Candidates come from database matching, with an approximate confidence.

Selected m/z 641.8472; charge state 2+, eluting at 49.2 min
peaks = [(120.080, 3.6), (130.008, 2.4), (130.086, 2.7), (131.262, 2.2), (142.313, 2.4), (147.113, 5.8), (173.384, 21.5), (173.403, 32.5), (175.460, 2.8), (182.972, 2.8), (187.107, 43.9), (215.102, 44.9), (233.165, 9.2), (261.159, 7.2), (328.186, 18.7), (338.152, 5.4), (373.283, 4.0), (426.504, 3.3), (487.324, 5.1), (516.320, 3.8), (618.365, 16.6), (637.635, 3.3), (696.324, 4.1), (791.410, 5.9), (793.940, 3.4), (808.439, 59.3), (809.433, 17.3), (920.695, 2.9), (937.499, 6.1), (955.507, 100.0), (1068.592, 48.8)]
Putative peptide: none found
Precursor neutral mass: 1281.680 Da

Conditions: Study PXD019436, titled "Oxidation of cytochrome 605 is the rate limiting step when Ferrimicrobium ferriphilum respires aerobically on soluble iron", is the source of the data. Species of origin: Ferrimicrobium acidiphilum DSM 19497. Recorded for this sample: run type: fraction series; strain: DSM 19497; material: cells; fraction: basic reverse phase fraction 07. enzyme=trypsin. The instrument in this experiment was Orbitrap Fusion; ions were fragmented by HCD.